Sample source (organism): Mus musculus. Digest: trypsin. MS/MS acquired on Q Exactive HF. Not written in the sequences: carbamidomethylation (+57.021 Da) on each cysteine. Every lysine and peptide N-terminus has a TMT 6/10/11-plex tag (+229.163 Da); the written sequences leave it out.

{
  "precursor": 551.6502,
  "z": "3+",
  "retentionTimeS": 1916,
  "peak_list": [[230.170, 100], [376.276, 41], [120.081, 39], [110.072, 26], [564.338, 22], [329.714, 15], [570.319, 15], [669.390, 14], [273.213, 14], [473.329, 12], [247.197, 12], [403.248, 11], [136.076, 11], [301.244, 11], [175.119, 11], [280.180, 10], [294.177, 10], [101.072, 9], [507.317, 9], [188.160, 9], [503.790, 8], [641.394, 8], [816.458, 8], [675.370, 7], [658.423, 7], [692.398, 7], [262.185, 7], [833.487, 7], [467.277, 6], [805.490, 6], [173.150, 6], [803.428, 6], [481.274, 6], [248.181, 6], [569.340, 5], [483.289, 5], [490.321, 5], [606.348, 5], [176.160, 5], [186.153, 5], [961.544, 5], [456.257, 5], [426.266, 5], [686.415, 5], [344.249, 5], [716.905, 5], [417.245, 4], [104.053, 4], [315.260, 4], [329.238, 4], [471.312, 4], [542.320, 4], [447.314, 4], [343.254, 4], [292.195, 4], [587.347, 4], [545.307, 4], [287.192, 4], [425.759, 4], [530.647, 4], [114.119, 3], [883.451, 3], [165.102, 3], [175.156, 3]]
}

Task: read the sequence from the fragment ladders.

For precursor m/z 551.6502 and charge 3+: neutral mass 1651.929 Da.

Here is the y series, read from the C-terminus and starting from water plus a proton (19.018):
y1 376.276: +357.258 = K(+229.16)
y2 507.317: +131.041 = M
y3 564.338: +57.021 = G
y4 692.398: +128.060 = Q
From the last y ion to the intact peptide (MH+): 960.54 = a gap of unknown composition

b fragments, read from the N-terminus, starting with one proton (1.007):
b 587.347: +586.340 = a gap of unknown composition
b 686.415: +99.068 = V
b 833.487: +147.072 = F
b 961.544: +128.057 = Q

Partial sequence: {586.340}VFQQGMK.

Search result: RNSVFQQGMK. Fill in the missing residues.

586.340 = [TMT6plex]-RNS (calculated 586.339)
Its calculated mass is 1651.923 Da, and the precursor gives 1651.929.

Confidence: 0.99
Ions assigned: 376.28: y(1), 507.32: y(2), 564.34: y(3), 692.40: y(4), 587.35: b(3), 294.18: b(3)(2+), 686.42: b(4), 833.49: b(5), 417.25: b(5)(2+), 961.54: b(6), 481.27: b(6)(2+), 545.31: b(7)(2+), 675.37: y(4)-NH3, 803.43: y(5)-NH3, 483.29: b(2)-NH3, 569.34: b(3)-H2O, 570.32: b(3)-NH3, 669.39: b(4)-NH3, 816.46: b(5)-NH3, 658.42: a(4), 805.49: a(5), 101.07: Imm-Q, 104.05: Imm-M, 120.08: Imm-F, 230.17: whole tag